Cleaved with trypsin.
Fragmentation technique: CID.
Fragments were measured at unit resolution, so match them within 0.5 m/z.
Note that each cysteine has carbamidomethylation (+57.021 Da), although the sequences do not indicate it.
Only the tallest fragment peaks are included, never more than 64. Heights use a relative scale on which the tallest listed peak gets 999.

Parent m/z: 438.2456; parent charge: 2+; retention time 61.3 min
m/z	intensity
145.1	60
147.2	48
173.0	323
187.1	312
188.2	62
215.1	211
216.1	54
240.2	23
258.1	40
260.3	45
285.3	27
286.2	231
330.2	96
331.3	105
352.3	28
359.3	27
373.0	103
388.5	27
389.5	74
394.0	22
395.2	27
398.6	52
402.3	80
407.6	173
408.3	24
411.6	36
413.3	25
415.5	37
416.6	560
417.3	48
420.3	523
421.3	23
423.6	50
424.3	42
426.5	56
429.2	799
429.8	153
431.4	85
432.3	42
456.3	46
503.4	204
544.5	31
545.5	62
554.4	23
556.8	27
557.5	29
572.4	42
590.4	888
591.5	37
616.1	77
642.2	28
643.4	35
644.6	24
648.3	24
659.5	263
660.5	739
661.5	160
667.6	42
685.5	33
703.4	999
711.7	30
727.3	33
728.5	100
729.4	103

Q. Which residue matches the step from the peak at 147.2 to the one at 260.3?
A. Difference 113.1, in line with leucine or isoleucine (L/I) (residue mass 113.1).

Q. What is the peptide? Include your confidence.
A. (+43.01)-EISTAALK
ID confidence: probable

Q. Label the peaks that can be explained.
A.
145.1  a1+
147.2  y1+
173.0  b1+
258.1  a2+
260.3  y2+
286.2  b2+
331.3  y3+
402.3  y4+
429.2  prec-H2O++
456.3  b4-H2O+
503.4  y5+
572.4  y6-H2O+
590.4  y6+
591.5  y6+ isotope
685.5  y7-H2O+
703.4  y7+
729.4  b7+

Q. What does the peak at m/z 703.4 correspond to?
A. m/z 703.4 is due to y7+, that is, the last 7 residues (ISTAALK), charge 1+.

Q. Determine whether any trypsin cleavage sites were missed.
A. None present.

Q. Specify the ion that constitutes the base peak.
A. m/z 703.4 = y7+; the last 7 residues (ISTAALK), charge 1+.